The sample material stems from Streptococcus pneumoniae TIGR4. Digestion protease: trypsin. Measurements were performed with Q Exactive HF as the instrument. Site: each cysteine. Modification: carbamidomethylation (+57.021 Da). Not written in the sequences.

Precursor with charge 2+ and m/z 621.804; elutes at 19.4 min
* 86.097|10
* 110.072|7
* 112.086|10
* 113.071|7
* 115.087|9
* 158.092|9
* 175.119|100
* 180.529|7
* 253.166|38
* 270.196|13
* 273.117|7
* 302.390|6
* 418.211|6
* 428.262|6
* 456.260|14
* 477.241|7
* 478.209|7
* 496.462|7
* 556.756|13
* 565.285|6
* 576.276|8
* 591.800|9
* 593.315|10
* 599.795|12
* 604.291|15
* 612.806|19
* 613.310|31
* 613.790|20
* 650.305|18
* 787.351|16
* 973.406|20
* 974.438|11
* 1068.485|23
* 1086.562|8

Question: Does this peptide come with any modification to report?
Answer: Modifications to report: none.

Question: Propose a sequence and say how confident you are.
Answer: LRGEHTMQDR (confidence 99%)

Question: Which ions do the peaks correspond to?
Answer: {"86.097": "Imm-L/I", "110.072": "Imm-H", "112.086": "Imm-R-17", "158.092": "y1-17", "175.119": "y1", "253.166": "b2-17", "270.196": "b2", "273.117": "y2-17", "418.211": "y3", "428.262": "a4", "456.260": "b4", "477.241": "b8^2", "478.209": "y8-18^2", "556.756": "y9-17^2", "593.315": "b5", "612.806": "precursor-18^2", "650.305": "y5", "787.351": "y6", "973.406": "y8", "1068.485": "b9"}

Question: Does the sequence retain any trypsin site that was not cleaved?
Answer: The missed-cleavage count is 1, with no cut after R2.

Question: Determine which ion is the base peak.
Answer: The ion y1 accounts for m/z 175.119: the last residue (R), charge 1+.

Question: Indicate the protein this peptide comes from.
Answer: Small ribosomal subunit protein uS7 (rpsG, Q97SQ4), residues 110 to 119.

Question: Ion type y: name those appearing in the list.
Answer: y1, y3, y5, y6 and y8.